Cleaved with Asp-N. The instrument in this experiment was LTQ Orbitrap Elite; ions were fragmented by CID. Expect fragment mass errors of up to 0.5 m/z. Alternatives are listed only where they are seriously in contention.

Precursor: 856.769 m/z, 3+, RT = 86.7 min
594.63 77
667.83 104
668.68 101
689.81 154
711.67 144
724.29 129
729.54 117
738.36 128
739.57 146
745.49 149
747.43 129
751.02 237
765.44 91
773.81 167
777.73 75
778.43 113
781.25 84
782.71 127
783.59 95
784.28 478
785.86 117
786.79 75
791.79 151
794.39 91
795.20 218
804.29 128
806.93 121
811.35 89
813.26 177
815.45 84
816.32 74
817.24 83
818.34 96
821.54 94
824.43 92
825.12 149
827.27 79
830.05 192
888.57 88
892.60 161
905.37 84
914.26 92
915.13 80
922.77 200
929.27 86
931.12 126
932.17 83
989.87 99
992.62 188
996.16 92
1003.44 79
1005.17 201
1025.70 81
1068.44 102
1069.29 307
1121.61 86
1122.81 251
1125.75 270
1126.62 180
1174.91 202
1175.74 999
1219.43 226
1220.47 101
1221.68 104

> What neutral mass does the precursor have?
2567.285 Da, where the mass equals 3 times (m/z − 1.00728).

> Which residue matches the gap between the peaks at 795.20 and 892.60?
The gap equals 97.40 and corresponds to proline (P), which has a residue mass of 97.05.

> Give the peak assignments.
1125.75 b20(2+) | 1219.43 y22(2+) | 795.20 y7 | 892.60 y8 | 711.67 b12(2+) | 931.12 b17(2+) | 667.83 b11(2+) | 594.63 b10(2+)

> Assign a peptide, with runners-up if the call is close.
MKIYAVREPVFSGPTPSFQNVSN
Estimated probability: 99%